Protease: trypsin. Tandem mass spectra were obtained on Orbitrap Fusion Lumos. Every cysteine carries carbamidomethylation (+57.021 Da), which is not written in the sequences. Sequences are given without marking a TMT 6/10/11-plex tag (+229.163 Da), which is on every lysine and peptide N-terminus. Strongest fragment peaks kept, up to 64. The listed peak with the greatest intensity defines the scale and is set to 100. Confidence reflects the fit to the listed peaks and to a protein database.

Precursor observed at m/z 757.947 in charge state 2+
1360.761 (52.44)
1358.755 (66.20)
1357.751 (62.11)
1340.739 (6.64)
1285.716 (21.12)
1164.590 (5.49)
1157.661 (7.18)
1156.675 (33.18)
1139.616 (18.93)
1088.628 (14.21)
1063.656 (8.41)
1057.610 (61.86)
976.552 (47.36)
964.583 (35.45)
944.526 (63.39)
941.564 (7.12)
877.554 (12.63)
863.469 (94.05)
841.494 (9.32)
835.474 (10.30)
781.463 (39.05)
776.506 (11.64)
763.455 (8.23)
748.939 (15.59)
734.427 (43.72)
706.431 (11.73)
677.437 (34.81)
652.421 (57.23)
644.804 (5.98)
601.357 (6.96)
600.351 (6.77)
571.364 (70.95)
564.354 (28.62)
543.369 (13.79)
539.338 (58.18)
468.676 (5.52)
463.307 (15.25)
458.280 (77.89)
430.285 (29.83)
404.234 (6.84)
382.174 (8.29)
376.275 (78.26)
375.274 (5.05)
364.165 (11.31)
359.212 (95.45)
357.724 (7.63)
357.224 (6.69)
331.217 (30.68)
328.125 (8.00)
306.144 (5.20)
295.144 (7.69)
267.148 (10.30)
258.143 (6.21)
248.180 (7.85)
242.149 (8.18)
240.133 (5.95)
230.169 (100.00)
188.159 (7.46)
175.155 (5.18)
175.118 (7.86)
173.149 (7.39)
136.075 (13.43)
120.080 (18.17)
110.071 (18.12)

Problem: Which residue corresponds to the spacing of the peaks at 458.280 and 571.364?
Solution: The difference is 113.084, which corresponds to leucine or isoleucine (L/I), residue mass 113.084.

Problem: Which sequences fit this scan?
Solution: EVLYELYK (confidence 99%)

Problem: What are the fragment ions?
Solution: 376.275 y1, 539.338 y2, 652.421 y3, 781.463 y4, 944.526 y5, 1057.610 y6, 1156.675 y7, 359.212 b1, 458.280 b2, 571.364 b3, 734.427 b4, 863.469 b5, 976.552 b6, 1139.616 b7, 763.455 y4-H2O, 331.217 a1, 430.285 a2, 543.369 a3, 706.431 a4, 835.474 a5, 748.939 p-H2O^2, 136.075 imm. Y, 230.169 tag ion

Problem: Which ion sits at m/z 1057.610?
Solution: m/z 1057.610 is assigned as y6, that is, the last 6 residues (LYELYK), charge 1+.

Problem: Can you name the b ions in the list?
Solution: b1, b2, b3, b4, b5, b6 and b7.